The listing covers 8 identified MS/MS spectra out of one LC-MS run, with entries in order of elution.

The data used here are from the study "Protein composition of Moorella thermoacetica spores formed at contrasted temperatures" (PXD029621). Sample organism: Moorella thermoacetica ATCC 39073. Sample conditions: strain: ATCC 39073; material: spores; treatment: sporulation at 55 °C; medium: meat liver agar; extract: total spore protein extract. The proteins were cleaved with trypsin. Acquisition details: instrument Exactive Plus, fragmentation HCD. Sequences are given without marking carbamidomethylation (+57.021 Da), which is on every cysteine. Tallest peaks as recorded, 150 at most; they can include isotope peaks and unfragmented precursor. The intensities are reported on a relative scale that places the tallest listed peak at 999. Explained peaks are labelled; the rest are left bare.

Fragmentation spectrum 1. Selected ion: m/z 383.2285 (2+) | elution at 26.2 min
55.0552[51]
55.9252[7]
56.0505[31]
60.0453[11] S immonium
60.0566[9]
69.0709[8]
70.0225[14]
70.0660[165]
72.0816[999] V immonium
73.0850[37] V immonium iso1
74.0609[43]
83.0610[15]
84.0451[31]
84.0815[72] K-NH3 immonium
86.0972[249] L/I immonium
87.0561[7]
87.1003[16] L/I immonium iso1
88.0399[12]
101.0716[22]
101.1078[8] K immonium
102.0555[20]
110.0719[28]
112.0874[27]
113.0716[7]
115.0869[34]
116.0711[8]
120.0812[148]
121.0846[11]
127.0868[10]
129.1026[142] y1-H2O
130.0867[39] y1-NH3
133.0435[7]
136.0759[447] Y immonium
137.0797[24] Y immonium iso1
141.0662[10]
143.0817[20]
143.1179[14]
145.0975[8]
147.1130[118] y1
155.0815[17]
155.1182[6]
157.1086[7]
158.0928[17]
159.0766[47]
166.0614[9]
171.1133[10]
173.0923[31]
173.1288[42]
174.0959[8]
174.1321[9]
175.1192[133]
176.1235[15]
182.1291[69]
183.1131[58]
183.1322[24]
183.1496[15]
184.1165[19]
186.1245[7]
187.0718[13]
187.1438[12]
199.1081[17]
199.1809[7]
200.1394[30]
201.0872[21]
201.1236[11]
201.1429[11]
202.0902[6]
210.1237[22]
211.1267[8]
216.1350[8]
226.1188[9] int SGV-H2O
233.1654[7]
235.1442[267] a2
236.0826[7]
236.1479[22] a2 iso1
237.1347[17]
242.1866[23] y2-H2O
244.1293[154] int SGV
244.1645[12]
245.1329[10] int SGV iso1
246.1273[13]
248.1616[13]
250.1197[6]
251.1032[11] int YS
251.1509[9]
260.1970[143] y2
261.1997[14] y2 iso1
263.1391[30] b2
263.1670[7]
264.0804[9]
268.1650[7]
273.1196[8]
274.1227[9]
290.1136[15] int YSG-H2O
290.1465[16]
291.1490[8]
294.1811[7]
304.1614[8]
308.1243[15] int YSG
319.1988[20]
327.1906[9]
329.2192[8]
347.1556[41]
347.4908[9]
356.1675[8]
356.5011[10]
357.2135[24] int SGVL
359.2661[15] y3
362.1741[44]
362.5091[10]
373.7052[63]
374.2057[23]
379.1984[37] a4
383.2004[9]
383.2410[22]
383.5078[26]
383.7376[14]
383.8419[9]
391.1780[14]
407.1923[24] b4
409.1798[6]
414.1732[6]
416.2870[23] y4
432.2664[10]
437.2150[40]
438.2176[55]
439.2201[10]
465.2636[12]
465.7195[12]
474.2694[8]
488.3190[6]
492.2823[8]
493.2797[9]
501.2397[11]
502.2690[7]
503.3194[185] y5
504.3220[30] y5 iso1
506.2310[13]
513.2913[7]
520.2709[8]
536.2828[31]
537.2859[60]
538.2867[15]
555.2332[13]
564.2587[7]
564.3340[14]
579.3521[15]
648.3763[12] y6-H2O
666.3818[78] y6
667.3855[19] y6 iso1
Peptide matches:
1. VYSGVLK, probability 99%
Calculated mass: 764.4432 Da
Precursor neutral mass: 764.442 Da

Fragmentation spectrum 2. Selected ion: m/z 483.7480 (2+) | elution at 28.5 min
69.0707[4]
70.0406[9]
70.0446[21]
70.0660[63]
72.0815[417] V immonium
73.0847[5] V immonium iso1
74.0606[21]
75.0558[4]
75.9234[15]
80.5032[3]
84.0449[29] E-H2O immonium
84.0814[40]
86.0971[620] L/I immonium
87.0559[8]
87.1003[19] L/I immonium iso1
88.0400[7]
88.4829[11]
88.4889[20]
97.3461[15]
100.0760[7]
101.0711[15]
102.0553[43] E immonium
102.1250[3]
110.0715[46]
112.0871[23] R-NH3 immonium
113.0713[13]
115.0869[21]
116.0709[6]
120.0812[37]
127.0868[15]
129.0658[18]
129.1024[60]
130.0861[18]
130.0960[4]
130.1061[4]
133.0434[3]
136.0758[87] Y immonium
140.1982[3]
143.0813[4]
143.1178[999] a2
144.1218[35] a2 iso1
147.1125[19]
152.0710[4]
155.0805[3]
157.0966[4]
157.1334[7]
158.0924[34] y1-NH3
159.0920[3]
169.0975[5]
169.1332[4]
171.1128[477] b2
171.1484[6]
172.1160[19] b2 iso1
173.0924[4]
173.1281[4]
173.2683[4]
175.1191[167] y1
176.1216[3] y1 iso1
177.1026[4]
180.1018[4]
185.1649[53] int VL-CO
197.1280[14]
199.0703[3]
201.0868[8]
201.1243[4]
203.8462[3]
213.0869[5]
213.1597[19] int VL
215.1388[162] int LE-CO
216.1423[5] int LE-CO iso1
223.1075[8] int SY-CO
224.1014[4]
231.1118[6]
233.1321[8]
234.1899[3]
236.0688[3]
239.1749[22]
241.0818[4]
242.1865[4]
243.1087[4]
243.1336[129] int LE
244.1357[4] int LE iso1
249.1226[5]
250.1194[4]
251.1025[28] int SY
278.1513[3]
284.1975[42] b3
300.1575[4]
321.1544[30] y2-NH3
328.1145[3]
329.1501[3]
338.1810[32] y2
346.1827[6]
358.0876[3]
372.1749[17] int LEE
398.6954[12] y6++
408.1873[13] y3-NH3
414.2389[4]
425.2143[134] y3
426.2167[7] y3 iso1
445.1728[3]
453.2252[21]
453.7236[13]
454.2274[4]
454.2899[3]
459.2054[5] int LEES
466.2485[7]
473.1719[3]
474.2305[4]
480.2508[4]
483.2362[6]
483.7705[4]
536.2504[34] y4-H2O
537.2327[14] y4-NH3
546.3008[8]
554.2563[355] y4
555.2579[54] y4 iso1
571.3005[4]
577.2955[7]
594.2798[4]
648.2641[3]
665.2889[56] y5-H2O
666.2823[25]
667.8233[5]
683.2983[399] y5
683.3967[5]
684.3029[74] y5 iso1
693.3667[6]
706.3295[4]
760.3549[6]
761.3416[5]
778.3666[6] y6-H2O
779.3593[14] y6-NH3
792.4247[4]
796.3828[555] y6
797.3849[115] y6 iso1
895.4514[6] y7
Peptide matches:
1. AVLEESYR, probability 99%
Calculated mass: 965.4818 Da
Precursor neutral mass: 965.481 Da

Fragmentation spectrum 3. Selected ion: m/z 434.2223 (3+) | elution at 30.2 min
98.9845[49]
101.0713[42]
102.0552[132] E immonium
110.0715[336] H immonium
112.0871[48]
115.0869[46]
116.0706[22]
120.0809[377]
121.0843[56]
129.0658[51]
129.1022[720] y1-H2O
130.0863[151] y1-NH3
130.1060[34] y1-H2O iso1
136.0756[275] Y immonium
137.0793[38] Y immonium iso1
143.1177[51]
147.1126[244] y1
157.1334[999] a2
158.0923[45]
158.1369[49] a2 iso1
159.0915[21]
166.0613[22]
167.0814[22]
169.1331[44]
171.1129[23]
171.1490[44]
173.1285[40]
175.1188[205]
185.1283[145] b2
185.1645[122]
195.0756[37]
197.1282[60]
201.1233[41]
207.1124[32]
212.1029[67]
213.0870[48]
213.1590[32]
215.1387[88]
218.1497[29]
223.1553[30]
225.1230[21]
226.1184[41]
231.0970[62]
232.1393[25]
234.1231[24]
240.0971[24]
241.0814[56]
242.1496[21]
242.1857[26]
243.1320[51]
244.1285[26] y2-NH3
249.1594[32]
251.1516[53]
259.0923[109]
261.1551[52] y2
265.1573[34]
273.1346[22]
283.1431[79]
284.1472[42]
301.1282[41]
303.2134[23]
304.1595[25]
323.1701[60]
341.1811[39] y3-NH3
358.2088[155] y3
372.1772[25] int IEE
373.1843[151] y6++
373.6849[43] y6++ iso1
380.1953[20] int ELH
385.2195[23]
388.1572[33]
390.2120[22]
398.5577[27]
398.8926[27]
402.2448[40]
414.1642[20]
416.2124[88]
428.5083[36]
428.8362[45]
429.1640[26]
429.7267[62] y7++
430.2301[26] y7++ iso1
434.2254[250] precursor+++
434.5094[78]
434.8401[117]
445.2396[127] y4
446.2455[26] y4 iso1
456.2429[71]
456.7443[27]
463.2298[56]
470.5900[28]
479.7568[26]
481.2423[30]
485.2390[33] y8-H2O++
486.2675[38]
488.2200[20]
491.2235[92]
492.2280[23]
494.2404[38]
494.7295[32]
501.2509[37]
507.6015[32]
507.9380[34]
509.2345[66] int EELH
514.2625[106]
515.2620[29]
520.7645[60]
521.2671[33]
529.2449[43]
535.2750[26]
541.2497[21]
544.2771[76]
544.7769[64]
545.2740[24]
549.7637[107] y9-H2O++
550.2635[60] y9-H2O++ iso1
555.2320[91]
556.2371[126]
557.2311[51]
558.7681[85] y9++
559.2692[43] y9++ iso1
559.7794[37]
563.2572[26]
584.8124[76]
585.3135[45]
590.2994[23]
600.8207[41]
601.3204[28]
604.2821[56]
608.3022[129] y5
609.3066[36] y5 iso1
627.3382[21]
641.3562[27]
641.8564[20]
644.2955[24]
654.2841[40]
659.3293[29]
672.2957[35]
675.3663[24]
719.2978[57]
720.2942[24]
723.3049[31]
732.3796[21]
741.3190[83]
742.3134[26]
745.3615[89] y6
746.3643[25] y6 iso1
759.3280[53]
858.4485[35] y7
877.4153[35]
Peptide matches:
1. AIEELHYSPNK, probability 99%
Calculated mass: 1299.6459 Da
Precursor neutral mass: 1299.645 Da

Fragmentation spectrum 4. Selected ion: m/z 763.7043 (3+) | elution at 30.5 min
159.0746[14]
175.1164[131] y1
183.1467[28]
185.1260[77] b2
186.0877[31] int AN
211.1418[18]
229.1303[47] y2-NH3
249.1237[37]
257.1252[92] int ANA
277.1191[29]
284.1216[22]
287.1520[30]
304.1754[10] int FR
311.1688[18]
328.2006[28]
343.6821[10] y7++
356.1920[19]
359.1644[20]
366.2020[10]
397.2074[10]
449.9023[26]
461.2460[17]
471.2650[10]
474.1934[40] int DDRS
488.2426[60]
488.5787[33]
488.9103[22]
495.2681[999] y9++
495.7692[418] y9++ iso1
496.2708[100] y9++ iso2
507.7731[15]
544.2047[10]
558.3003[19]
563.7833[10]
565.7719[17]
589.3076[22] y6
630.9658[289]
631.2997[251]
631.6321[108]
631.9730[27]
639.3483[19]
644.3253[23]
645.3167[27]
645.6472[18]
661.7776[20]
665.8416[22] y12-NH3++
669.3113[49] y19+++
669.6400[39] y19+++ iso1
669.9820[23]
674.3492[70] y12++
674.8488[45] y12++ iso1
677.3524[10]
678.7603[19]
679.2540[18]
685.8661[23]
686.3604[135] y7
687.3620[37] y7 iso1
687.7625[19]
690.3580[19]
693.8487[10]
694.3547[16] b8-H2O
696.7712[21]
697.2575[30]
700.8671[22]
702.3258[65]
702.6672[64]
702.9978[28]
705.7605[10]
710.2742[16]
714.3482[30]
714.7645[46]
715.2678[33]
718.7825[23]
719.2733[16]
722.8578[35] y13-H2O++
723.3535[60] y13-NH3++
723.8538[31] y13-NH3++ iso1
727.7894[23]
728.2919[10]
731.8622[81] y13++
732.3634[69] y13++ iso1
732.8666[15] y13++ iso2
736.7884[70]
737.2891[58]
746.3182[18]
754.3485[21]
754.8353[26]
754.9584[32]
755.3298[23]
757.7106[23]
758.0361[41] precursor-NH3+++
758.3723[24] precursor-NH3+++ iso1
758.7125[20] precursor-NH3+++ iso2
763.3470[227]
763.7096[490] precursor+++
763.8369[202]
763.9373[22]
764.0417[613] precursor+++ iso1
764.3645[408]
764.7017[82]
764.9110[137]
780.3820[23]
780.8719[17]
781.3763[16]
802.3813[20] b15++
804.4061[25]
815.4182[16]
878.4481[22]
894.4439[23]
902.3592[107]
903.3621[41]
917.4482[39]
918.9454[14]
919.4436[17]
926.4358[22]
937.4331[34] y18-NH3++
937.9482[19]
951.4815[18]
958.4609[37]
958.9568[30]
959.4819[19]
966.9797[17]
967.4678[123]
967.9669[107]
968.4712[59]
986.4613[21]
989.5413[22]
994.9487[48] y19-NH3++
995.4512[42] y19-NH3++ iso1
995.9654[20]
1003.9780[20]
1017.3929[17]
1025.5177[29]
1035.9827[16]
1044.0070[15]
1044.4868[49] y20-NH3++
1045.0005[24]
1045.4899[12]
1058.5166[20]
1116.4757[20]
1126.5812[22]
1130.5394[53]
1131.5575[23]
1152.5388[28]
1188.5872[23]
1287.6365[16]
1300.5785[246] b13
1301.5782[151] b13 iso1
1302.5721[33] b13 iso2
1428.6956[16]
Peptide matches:
1. AIVDGANADDRSDFRPGSQAAR, probability 90%
Calculated mass: 2288.0894 Da
Precursor neutral mass: 2288.091 Da

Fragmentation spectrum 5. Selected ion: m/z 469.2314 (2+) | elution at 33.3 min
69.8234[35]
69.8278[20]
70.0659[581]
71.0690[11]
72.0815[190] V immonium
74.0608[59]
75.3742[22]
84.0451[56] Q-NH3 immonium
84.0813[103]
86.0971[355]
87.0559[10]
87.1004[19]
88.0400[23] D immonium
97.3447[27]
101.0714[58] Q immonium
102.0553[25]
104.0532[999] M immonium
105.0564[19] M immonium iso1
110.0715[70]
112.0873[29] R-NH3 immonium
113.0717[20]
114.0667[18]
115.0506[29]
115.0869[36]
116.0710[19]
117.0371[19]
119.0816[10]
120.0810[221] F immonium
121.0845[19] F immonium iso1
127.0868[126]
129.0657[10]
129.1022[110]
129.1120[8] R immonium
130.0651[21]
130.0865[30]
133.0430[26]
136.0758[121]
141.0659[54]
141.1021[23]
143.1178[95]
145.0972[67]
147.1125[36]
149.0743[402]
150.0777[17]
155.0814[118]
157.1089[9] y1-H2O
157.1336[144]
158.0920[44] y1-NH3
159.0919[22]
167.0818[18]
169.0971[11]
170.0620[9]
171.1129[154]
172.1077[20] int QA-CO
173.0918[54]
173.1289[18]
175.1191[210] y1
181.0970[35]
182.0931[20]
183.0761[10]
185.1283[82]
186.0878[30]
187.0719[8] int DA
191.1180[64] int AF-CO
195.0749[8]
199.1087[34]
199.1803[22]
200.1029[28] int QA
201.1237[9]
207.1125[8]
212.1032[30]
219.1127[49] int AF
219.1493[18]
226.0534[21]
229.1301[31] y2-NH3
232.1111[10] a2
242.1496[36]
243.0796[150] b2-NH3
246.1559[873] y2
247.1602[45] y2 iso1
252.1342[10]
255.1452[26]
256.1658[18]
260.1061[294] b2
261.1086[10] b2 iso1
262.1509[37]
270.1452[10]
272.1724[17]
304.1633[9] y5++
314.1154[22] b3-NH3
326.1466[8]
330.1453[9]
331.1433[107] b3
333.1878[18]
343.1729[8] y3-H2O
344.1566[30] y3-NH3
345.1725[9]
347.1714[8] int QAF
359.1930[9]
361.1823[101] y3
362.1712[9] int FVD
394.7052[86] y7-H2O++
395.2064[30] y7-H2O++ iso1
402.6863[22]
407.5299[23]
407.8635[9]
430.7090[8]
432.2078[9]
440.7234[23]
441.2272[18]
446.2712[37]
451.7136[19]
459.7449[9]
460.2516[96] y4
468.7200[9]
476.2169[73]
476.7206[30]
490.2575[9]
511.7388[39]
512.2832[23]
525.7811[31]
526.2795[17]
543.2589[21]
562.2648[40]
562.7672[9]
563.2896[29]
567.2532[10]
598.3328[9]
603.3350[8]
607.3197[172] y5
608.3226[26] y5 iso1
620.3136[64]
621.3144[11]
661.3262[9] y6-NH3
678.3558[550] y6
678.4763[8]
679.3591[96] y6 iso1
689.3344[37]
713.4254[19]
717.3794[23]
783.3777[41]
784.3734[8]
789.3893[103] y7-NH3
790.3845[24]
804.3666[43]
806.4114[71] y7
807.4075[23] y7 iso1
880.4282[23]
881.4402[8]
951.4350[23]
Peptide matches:
1. MQAFVDAR, probability 99%
Calculated mass: 936.4487 Da
Precursor neutral mass: 936.448 Da

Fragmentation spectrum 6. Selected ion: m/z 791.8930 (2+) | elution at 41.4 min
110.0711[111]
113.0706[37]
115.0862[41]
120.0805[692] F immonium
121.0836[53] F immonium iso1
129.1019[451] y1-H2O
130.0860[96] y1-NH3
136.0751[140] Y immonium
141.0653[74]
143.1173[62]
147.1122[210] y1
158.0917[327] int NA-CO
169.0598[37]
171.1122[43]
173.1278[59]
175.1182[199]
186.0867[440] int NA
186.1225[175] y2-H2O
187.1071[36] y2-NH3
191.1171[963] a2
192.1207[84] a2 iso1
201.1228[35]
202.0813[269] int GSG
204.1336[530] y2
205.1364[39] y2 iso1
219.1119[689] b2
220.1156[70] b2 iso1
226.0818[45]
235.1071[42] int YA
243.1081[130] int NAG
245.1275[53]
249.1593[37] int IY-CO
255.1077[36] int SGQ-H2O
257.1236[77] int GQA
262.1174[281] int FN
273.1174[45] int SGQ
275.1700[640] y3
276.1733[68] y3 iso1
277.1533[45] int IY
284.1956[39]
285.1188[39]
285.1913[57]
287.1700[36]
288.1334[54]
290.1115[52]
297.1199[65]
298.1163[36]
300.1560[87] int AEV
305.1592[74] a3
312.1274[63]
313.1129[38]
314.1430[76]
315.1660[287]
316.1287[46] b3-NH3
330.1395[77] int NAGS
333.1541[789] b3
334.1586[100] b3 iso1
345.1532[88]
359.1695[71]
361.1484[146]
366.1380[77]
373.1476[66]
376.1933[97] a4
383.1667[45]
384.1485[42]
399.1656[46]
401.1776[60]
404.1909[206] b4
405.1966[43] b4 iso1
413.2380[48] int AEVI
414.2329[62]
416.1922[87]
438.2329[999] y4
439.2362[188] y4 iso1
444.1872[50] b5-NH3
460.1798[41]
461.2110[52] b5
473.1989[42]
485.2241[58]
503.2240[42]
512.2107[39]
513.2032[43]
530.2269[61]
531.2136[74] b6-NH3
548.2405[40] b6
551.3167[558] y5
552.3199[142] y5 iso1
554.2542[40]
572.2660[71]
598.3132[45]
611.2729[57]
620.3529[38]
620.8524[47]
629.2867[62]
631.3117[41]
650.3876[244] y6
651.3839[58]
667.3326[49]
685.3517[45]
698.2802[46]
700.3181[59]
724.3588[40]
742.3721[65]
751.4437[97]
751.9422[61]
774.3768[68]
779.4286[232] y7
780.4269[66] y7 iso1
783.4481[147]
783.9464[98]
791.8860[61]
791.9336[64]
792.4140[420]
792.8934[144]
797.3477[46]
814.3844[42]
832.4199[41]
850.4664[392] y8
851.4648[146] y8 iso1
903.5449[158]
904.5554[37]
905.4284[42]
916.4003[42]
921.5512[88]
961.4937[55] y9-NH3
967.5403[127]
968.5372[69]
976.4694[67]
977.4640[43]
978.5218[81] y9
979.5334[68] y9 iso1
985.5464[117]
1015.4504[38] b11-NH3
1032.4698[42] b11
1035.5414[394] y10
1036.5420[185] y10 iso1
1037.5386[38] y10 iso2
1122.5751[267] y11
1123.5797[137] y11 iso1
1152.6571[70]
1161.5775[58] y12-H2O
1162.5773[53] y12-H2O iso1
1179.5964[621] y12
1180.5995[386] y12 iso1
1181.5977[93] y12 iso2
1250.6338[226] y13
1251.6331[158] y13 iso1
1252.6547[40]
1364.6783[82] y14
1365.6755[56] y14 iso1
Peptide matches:
1. AFNAGSGQAEVIYAGK, probability 99%
Calculated mass: 1581.7787 Da
Precursor neutral mass: 1581.771 Da

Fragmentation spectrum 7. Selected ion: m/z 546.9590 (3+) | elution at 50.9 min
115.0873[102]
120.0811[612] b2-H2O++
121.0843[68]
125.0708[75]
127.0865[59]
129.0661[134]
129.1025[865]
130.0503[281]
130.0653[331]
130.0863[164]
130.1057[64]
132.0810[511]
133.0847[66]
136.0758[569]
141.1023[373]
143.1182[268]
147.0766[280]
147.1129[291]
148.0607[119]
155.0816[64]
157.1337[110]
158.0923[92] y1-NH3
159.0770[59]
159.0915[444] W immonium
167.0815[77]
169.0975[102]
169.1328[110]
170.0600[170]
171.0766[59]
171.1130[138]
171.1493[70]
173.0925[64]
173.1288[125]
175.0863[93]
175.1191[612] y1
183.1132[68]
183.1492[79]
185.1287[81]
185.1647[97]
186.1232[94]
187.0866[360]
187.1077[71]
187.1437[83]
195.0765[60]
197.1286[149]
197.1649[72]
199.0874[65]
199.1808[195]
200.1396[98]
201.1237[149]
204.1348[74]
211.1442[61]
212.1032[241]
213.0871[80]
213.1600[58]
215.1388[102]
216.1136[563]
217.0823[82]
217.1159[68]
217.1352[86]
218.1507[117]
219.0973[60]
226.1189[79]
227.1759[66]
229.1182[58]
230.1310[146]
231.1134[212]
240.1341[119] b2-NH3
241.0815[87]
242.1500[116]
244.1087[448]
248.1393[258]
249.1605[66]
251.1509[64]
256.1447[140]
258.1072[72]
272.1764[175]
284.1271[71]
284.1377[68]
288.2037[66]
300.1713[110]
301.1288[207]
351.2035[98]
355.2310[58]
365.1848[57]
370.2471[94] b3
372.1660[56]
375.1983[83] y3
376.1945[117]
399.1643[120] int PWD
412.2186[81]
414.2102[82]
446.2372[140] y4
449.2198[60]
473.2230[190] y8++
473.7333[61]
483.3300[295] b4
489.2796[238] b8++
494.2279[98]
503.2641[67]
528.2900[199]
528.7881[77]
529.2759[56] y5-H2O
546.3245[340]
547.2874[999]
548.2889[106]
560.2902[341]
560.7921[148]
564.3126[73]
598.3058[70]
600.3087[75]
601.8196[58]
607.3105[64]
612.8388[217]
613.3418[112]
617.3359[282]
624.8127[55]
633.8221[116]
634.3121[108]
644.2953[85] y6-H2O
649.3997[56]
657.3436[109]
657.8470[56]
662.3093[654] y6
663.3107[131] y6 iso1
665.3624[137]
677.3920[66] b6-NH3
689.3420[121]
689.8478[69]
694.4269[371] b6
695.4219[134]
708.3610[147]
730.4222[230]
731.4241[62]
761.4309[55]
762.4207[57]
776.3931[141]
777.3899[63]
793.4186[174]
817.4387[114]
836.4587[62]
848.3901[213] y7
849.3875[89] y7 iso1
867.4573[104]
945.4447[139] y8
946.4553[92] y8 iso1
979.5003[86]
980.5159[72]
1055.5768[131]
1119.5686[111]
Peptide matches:
1. KQLLPNPWDTAAER, probability 99%
Calculated mass: 1637.8526 Da
Precursor neutral mass: 1637.855 Da

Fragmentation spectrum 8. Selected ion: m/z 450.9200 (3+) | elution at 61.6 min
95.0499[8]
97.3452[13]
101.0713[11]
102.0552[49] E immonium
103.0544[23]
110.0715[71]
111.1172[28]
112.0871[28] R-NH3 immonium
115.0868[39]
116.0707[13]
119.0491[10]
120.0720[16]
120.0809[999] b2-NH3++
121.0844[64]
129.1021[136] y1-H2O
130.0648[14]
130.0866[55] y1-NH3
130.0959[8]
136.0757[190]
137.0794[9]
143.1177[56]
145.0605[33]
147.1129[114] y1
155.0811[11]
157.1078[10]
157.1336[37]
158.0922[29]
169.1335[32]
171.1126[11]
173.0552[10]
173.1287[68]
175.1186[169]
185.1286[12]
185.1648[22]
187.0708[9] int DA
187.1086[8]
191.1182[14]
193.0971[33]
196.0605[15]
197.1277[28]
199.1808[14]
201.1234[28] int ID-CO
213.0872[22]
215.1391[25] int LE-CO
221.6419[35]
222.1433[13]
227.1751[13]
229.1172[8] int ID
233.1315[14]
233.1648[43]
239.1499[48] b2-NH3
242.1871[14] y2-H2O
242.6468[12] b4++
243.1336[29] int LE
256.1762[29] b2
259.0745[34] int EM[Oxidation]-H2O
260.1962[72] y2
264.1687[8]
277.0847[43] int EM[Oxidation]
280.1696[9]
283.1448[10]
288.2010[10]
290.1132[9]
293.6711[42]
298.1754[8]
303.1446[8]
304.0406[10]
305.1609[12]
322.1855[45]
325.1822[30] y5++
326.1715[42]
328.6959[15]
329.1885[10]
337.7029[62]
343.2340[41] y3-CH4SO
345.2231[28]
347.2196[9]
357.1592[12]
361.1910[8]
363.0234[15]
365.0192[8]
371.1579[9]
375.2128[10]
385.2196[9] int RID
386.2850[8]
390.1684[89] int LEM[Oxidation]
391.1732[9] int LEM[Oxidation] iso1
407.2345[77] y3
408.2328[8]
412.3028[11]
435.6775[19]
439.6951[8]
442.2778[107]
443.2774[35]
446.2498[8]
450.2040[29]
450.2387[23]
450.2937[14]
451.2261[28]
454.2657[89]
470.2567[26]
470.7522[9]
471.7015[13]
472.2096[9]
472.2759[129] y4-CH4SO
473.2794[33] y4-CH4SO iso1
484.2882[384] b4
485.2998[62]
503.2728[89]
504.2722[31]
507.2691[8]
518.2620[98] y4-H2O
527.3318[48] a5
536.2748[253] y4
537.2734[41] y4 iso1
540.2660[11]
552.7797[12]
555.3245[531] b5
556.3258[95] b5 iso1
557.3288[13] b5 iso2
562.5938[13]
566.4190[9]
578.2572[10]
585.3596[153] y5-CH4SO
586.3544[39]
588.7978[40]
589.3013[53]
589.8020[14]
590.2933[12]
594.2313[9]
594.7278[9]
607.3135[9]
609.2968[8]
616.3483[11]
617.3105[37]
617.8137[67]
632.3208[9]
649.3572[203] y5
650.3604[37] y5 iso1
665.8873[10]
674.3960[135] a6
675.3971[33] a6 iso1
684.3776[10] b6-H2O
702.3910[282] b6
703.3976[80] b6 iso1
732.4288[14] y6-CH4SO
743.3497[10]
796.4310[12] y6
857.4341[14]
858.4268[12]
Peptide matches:
1. VRIDAFLEM[Oxidation]IK, probability 99%
Calculated mass: 1349.7377 Da
Precursor neutral mass: 1349.738 Da